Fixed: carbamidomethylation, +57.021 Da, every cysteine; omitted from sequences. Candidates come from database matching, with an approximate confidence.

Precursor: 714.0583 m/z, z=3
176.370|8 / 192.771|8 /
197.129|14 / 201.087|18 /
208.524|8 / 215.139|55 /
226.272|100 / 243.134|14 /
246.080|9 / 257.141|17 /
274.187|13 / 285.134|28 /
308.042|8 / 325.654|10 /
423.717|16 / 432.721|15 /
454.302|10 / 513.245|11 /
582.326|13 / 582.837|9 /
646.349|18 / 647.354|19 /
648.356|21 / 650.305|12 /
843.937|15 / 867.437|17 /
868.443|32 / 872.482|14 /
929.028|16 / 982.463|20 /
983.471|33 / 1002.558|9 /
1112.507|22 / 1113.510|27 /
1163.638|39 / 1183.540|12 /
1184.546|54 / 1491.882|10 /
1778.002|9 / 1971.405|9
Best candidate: HFIDHLTIPSSRPGQPPLK (very likely)
Molecular formula: C98H154N28O26
Calculated mass: 2139.1589 Da
Error: -2.7 ppm
Matched intensity: 19%
Backbone bonds with an ion: 6 of 18
Protein match: isoleucine--tRNA ligase (CHLRE_16g651750v5, A8J9F3)
Protein positions: 524-542
Neutral mass: 2139.153 Da
Fragment assignments:
176.370|8 "?" / 192.771|8 "?" /
197.129|14 "?" / 201.087|18 "?" /
208.524|8 "?" / 215.139|55 "?" /
226.272|100 "?" / 243.134|14 "?" /
246.080|9 "?" / 257.141|17 "a2" /
274.187|13 "?" / 285.134|28 "b2" /
308.042|8 "?" / 325.654|10 "b5++" /
423.717|16 "b7-H2O++" / 432.721|15 "b7++" /
454.302|10 "y4" / 513.245|11 "b4" /
582.326|13 "y11++" / 582.837|9 "?" /
646.349|18 "?" / 647.354|19 "?" /
648.356|21 "?" / 650.305|12 "b5" /
843.937|15 "b15++" / 867.437|17 "?" /
868.443|32 "?" / 872.482|14 "?" /
929.028|16 "?" / 982.463|20 "?" /
983.471|33 "?" / 1002.558|9 "?" /
1112.507|22 "?" / 1113.510|27 "?" /
1163.638|39 "?" / 1183.540|12 "?" /
1184.546|54 "?" / 1491.882|10 "?" /
1778.002|9 "?" / 1971.405|9 "?"

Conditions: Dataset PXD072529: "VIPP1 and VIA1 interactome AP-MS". Species listed for the study: Synechocystis sp. PCC 6803 and Chlamydomonas reinhardtii. The study identifies interaction partners of the chloroplast protein VIA1 and the thylakoid remodelling factor VIPP1, using FLAG and anti-VIPP1 co-immunoprecipitation with mass spectrometry in Chlamydomonas reinhardtii under standard and high light, in wild type and via1 backgrounds, with bead-only or untagged controls. A FLAG IP of a tagged VIA1 ortholog in Synechocystis sp. PCC 6803 tests conservation. Recorded for this sample: extract: co-immunoprecipitation eluate, in-gel trypsin digest. enzyme=trypsin. Dissociation method: HCD.